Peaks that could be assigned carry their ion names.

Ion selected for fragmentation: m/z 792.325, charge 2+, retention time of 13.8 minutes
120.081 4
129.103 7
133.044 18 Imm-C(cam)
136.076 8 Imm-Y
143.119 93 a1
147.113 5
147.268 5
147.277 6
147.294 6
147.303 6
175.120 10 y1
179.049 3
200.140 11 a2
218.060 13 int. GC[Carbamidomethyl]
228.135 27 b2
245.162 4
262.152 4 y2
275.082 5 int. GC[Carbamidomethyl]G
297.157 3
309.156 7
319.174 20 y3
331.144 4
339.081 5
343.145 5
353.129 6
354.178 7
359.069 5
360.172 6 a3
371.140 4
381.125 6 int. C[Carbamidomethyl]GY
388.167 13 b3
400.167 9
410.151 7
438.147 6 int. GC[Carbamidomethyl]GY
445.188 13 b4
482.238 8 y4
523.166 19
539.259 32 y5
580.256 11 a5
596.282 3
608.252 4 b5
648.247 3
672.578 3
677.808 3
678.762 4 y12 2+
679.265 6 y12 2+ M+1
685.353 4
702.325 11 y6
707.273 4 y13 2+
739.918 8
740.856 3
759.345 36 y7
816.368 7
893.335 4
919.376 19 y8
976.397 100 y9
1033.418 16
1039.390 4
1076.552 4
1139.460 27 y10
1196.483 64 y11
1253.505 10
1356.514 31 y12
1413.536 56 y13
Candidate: [Carbamidomethyl]-LGC[Carbamidomethyl]GYGC[Carbamidomethyl]GYGYGSR [moderate]

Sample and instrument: The enzyme used for digestion was trypsin. Precursors were fragmented using HCD; instrument: Orbitrap Fusion Lumos.